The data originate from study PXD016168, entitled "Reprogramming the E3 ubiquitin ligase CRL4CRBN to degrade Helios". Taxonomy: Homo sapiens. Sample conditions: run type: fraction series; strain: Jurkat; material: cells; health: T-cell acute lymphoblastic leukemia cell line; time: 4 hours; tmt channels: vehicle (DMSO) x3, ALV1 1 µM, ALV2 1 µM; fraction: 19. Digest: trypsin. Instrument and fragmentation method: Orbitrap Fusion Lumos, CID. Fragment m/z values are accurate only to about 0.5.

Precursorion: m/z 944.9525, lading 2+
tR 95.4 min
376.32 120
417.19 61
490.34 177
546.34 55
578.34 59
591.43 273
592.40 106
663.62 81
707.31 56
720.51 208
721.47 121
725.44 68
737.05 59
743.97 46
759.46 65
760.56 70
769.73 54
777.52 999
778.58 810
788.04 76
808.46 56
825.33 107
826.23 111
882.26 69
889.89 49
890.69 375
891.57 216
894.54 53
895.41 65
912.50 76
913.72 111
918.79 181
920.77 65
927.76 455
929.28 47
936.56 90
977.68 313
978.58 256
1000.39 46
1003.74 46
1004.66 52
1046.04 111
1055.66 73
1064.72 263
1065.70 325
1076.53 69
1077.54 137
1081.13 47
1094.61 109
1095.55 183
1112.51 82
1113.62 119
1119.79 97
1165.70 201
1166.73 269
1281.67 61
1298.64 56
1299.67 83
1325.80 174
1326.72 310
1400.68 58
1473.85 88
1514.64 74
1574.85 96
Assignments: [(376.32, "y1 +K[TMT6plex]"), (490.34, "y2 +N"), (591.43, "y3 +T"), (720.51, "y4 +E"), (777.52, "y5 +G"), (890.69, "y6 +L"), (977.68, "y7 +S"), (1064.72, "y8 +S"), (1165.70, "y9 +T"), (1325.80, "y10 +C[Carbamidomethyl]"), (663.62, "y10++"), (737.05, "y11++ +F"), (417.19, "b3 +WET"), (825.33, "b6 +FC[Carbamidomethyl]T"), (912.50, "b7 +S"), (1112.51, "b9 +SL"), (1298.64, "b11 +GE"), (759.46, "y5-H2O"), (760.56, "y5-NH3"), (546.34, "b4-H2O"), (707.31, "b5-NH3"), (894.54, "b7-H2O"), (895.41, "b7-NH3"), (1094.61, "b9-H2O"), (592.40, "y3 isotope"), (721.47, "y4 isotope"), (891.57, "y6 isotope")]
Interpretation: WETFC[Carbamidomethyl]TSSLGETNK[TMT6plex], confident
Calculated mass: 1887.8876 Da
Error: +1.5 ppm
Explained intensity: 48%
Bonds covered: 11 of 13
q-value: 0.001
Protein match: Serine/threonine-protein phosphatase 6 regulatory subunit 3 (PPP6R3, Q5H9R7)
Protein's organism: Homo sapiens
Precursor neutral mass: 1887.890 Da